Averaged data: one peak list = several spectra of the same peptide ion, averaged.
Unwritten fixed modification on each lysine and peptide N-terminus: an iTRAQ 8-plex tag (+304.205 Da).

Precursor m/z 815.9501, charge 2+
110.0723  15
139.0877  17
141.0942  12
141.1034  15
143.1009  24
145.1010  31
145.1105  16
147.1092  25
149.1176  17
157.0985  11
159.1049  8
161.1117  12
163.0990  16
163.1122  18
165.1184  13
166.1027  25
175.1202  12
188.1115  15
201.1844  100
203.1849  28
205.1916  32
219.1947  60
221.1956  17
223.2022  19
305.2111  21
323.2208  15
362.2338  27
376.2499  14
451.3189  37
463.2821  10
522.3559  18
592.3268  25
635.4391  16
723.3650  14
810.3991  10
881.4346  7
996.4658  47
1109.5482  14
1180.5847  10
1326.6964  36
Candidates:
- GTEMSADIAK: secure, 99%
PTMs: only the fixed ones
Molecular formula: C55[13C]14H119N17[15N]2O23S
Bonds covered: 9 of 9
Protein's organism: Escherichia coli
Ions assigned: {"intact tag": 305.2111, "b1": 362.2338, "y1": 451.3189, "b2": 463.2821, "y2": 522.3559, "b3": 592.3268, "y3": 635.4391, "b4": 723.3650, "b5": 810.3991, "b6": 881.4346, "b7": 996.4658, "b8": 1109.5482, "b9": 1180.5847}

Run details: The sample material stems from Escherichia coli. Fragmented by HCD.